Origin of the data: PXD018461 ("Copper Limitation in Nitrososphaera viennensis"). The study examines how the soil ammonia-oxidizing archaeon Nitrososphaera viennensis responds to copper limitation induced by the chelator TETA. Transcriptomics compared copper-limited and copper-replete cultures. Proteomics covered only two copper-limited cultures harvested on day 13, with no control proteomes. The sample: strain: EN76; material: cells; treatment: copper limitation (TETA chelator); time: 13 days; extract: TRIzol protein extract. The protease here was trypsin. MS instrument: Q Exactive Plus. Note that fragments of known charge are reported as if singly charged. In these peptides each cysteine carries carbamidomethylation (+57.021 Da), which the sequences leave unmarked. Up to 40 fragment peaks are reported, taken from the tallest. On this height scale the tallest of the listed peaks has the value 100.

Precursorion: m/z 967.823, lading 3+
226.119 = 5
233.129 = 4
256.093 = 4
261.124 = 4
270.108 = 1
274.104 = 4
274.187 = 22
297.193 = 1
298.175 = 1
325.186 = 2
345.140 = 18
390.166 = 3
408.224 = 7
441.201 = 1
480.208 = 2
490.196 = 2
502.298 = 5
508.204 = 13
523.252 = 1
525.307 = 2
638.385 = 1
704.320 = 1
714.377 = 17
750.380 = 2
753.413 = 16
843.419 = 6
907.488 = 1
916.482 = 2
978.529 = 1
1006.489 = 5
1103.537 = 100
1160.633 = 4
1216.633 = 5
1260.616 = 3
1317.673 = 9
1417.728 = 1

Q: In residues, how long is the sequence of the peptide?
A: 27 amino acid residues.

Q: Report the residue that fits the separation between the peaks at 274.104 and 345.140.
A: Gap: 71.036 | Match: alanine (A) | Residue mass: 71.037

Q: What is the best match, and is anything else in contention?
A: DTGAYPVTLNLDPGAVTLPYEPDIDVR
Certainty: confident
Alternatives: none found

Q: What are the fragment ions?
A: [(226.119, "int. PGA"), (233.129, "int. YP-28"), (256.093, "b3-18"), (261.124, "int. YP"), (270.108, "int. DPG"), (274.104, "b3"), (274.187, "y2"), (298.175, "int. PVT"), (325.186, "int. PGAV"), (345.140, "b4"), (390.166, "int. PYE"), (441.201, "int. PDID"), (480.208, "a5"), (490.196, "b5-18"), (502.298, "y4"), (508.204, "b5"), (525.307, "int. PVTLN"), (638.385, "int. PVTLNL"), (704.320, "b7"), (714.377, "y6"), (843.419, "y7"), (1006.489, "y8"), (1103.537, "y9"), (1216.633, "y10"), (1260.616, "b12"), (1317.673, "y11")]

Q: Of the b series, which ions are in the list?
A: b3, b4, b5, b7 and b12.

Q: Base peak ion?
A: Ion y9 is the peak at m/z 1103.537: the last 9 residues (PYEPDIDVR), charge 1+.